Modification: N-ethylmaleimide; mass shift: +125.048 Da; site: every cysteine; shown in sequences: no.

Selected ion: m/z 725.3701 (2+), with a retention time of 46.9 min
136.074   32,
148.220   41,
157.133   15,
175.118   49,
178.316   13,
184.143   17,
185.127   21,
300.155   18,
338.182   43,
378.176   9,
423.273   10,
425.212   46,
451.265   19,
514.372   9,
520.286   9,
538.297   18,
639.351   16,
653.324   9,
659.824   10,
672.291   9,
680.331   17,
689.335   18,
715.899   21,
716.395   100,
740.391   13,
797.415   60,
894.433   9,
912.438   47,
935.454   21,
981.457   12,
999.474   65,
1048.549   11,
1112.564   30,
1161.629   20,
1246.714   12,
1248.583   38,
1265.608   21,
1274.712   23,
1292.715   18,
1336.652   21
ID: IAH[+15.9949]LSDGTTISYR
Probability correct: 75%
Other candidates: -
Observed mass: 1448.726 Da
Fragment annotation: {"y1": 175.118, "y3": 425.212, "y5": 639.351, "y6": 740.391, "y7": 797.415, "y9": 999.474, "y11": 1265.608, "y12": 1336.652, "b2": 185.127, "b3": 338.182, "b4": 451.265, "b5": 538.297, "b6": 653.324, "b9": 912.438, "b11": 1112.564, "y9-18": 981.457, "y11-17": 1248.583, "y12-18^2": 659.824, "b5-18": 520.286, "b9-18": 894.433, "a2": 157.133, "a4": 423.273, "immonium Y": 136.074}

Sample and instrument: Species in the dataset: Yarrowia lipolytica and Rhodotorula toruloides. Recorded for this sample: strain: IFO0880; material: cells; method: label-free data-dependent acquisition, Orbitrap Fusion Lumos. Digestion protease: trypsin. Fragmented by HCD.